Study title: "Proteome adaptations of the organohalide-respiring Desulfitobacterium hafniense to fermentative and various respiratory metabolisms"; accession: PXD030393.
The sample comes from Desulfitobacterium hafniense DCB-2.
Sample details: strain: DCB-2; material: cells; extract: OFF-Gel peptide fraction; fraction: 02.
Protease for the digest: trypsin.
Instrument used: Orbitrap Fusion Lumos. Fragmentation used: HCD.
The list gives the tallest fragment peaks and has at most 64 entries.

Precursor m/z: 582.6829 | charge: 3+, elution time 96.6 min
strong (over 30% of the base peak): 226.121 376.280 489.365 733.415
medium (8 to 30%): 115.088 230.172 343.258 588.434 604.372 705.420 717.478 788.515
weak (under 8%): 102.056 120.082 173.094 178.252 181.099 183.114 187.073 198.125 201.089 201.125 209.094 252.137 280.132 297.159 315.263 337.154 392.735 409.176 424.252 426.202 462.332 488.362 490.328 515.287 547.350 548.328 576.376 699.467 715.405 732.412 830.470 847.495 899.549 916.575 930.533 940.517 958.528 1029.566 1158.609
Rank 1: [+229.1629]-IFGGEPQAEVLK[+229.1629], probability 0.99
Modifications: a TMT 6/10/11-plex tag on the N-terminus and a TMT 6/10/11-plex tag on K12
Mass error: +8.0 ppm
Explained intensity: 91%
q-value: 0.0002
Protein match: Cytoplasmic chaperone TorD family protein (Dhaf_4691, B8FXT7)
Taxon: Desulfitobacterium hafniense
Precursor neutral mass: 1745.027 Da
Labelled peaks: b5 733.42, y2 489.37, y1 376.28, int(PQ) 226.12, a5 705.42, y3 588.43, b4 604.37, y5 788.52, whole tag 230.17, y4 717.48, b1 343.26, b3 547.35, b2 490.33, b7 958.53, int(PQA) 297.16, a1 315.26, int(AE) 201.09, int(PQ-CO) 198.13, int(EPQA) 426.20, b6 830.47, y6-NH3 899.55, b9 1158.61, y4-H2O 699.47, b5-H2O 715.41, a7 930.53, imm(E) 102.06, b8 1029.57, int(AE-CO) 173.09, a4 576.38, imm(F) 120.08, y6 916.58, int(GE) 187.07, b7-H2O 940.52, a2 462.33